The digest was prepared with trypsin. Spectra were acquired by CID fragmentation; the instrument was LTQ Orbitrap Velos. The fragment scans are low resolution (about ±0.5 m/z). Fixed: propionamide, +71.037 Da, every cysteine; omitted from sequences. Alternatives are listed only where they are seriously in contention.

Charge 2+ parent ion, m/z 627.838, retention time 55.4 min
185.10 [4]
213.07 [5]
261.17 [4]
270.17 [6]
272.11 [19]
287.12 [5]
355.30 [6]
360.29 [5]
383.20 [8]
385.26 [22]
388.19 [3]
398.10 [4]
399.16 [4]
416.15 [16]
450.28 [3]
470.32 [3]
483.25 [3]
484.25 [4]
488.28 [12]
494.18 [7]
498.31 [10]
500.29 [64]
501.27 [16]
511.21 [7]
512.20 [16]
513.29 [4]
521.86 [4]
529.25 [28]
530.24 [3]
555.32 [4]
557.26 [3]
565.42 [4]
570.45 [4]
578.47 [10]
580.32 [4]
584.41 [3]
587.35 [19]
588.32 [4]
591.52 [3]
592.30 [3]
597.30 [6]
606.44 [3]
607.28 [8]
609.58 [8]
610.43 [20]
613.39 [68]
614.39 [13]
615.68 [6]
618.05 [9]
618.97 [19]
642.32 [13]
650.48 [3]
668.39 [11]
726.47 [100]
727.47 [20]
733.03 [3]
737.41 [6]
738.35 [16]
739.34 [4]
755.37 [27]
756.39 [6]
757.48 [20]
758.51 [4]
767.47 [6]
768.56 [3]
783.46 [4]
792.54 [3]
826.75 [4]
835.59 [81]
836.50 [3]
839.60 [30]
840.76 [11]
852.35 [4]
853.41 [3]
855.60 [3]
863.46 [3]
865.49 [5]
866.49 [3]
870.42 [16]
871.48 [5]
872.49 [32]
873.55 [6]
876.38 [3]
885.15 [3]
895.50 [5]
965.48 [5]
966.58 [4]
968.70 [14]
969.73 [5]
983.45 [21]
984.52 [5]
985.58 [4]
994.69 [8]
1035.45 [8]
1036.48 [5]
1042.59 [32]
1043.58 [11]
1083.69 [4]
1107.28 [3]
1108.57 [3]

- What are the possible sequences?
  * NGDEILIDLPR | 99%

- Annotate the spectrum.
  270.17 (b3-NH3) | 272.11 (y2) | 287.12 (b3) | 385.26 (y3) | 388.19 (a4) | 398.10 (b4-H2O) | 416.15 (b4) | 483.25 (y4-NH3) | 500.29 (y4) | 501.27 (y4 M+1) | 511.21 (b5-H2O) | 512.20 (b5-NH3) | 513.29 (b5-NH3 M+1) | 529.25 (b5) | 530.24 (b5 M+1) | 613.39 (y5) | 614.39 (y5 M+1) | 618.97 (precursor-H2O++) | 642.32 (b6) | 726.47 (y6) | 727.47 (y6 M+1) | 737.41 (b7-H2O) | 738.35 (b7-NH3) | 739.34 (b7-NH3 M+1) | 755.37 (b7) | 756.39 (b7 M+1) | 839.60 (y7) | 840.76 (y7 M+1) | 852.35 (b8-H2O) | 870.42 (b8) | 871.48 (b8 M+1) | 965.48 (b9-H2O) | 968.70 (y8) | 969.73 (y8 M+1) | 983.45 (b9) | 984.52 (b9 M+1) | 1083.69 (y9)